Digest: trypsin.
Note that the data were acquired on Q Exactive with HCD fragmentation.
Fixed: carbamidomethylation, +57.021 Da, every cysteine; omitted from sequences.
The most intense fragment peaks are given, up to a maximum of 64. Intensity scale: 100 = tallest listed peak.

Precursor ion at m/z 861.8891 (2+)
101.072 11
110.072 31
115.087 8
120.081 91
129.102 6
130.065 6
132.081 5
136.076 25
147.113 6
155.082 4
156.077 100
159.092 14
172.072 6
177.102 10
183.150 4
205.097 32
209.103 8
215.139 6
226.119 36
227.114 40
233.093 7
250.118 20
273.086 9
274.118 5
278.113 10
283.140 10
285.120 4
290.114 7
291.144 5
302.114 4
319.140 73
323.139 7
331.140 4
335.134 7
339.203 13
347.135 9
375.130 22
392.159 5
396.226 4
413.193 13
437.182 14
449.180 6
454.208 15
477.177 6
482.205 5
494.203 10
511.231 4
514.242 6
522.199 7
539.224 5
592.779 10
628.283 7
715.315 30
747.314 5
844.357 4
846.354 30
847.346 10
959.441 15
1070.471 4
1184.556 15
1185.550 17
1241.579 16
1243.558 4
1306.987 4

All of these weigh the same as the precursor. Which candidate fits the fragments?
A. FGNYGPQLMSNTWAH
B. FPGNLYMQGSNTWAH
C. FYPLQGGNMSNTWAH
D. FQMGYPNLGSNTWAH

Option A, FGNYGPQLMSNTWAH.

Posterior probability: 99%
Fragment assignments: 101.07 immonium Q, 110.07 immonium H, 120.08 immonium F, 136.08 immonium Y, 155.08 internal GP, 156.08 y1, 159.09 immonium W, 172.07 internal GN, 177.10 a2, 205.10 b2, 209.10 y2-H2O, 226.12 internal PQ, 227.11 y2, 250.12 internal NY-CO, 278.11 internal NY, 283.14 internal GPQ, 291.14 a3, 302.11 b3-NH3, 319.14 b3, 335.13 internal GNY, 339.20 internal PQL, 392.16 internal GNYG, 396.23 internal GPQL, 413.19 y3, 454.21 a4, 482.21 b4, 511.23 a5, 514.24 y4, 522.20 b5-NH3, 539.22 b5, 592.78 y10++, 628.28 y5, 715.32 y6, 747.31 b7-NH3, 846.35 y7, 959.44 y8, 1070.47 y9-NH3, 1184.56 y10, 1185.55 y10 isotope, 1241.58 y11